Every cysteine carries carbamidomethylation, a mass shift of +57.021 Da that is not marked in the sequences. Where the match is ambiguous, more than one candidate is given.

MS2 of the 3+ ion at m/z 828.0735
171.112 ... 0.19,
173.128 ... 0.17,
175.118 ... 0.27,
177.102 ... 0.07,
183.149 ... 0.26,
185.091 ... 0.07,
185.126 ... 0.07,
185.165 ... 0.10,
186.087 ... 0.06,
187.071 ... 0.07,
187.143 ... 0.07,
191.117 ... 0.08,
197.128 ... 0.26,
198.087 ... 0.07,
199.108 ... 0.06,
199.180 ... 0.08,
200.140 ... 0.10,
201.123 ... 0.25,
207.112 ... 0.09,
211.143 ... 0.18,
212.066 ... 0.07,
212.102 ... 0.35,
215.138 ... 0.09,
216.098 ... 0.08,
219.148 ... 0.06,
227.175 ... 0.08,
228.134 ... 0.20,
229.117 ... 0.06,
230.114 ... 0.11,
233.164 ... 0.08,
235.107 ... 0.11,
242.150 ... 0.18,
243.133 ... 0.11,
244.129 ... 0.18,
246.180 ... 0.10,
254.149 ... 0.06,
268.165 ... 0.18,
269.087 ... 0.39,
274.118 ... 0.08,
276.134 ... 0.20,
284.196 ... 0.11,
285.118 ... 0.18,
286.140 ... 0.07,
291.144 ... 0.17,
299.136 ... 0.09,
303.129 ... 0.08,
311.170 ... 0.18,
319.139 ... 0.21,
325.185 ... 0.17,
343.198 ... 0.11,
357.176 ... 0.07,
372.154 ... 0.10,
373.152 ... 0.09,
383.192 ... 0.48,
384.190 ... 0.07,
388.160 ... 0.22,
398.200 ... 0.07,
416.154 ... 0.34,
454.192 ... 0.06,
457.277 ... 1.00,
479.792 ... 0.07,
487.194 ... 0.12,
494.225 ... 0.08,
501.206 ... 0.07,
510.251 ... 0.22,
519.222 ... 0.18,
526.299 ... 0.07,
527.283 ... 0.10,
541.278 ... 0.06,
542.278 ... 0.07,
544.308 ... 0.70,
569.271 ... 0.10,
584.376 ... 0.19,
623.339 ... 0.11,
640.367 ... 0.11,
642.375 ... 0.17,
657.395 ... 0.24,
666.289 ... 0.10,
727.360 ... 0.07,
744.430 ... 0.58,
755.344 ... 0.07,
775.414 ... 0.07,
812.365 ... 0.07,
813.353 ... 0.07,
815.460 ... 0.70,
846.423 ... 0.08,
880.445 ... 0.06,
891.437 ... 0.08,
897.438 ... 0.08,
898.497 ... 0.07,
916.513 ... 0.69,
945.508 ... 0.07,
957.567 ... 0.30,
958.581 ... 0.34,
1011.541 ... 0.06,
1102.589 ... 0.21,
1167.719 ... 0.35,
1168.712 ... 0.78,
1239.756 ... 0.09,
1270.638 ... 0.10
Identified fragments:
- 246.180: y2 +VK
- 457.277: y4 +PN
- 544.308: y5 +S
- 657.395: y6 +I
- 744.430: y7 +S
- 815.460: y8 +A
- 916.513: y9 +T
- 1102.589: y10 +W
- 727.360: y19+++
- 303.129: b3 +SSQ
- 812.365: b7
- 343.198: y3-NH3
- 526.299: y5-H2O
- 527.283: y5-NH3
- 640.367: y6-NH3
- 898.497: y9-H2O
- 1270.638: y11-H2O
- 891.437: y16-NH3++
- 285.118: b3-H2O
- 372.154: b4-H2O
- 519.222: b5-H2O
- 666.289: b6-H2O
- 268.165: PVA internal
- 286.140: VAD internal
- 299.136: SPN internal
- 311.170: PNV internal
- 325.185: QPV internal
- 373.152: ADW internal
- 383.192: PVAD internal
- 398.200: SPNV internal
- 569.271: PVADW internal
Candidate: SSQSFFQPVADWWTASISPNVK
Confidence in the match: 0.90
Modifications: none | Explained intensity: 42% | Bond coverage: 10 of 21 | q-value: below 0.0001 | Source protein: Uncharacterized protein (PHATRDRAFT_48745, B7G885) | Residues the ladder does not order: S1-Q3, S4-Q7, P8-W12, P19-N20, V21-K22

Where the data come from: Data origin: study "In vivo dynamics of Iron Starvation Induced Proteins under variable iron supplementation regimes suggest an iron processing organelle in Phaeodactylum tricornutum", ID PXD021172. Species sampled: Phaeodactylum tricornutum. Experimental condition: material: cells. Peptides were generated by digestion with trypsin. Spectra were acquired on Q Exactive Plus.